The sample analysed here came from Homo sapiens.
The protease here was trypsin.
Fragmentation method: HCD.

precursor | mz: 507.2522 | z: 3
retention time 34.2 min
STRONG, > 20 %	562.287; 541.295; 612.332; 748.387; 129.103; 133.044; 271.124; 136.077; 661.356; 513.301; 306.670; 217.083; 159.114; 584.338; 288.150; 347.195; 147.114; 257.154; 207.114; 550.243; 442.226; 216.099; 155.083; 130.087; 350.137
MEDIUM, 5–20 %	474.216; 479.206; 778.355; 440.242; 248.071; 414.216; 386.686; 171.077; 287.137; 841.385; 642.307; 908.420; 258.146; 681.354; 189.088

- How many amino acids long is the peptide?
  It has 14 residues.

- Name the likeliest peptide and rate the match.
  MRPGVAC(+57.02)SVSQAQ(+0.98)K (probable)

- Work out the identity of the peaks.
  y1	147.114
y3	347.195
y5	562.287
y6	661.356
y7	748.387
y8	908.420
b2	288.150
b4	442.226
b5	541.295
b6	612.332
b6 2+	306.670
b7 2+	386.686
y1-H2O	129.103
y1-NH3	130.087
y2-H2O	258.146
b2-NH3	271.124
b8-H2O	841.385
a5	513.301
a6	584.338
int. PG	155.083
int. SQ	216.099
int. C(+57.02)S	248.071
int. SQA	287.137
imm. C(cam)	133.044

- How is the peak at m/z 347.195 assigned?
  At m/z 347.195: y3, corresponding to the last 3 residues (AQK), charge 1+.

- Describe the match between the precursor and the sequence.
  Expected m/z 507.2500; deviation +4.3 ppm.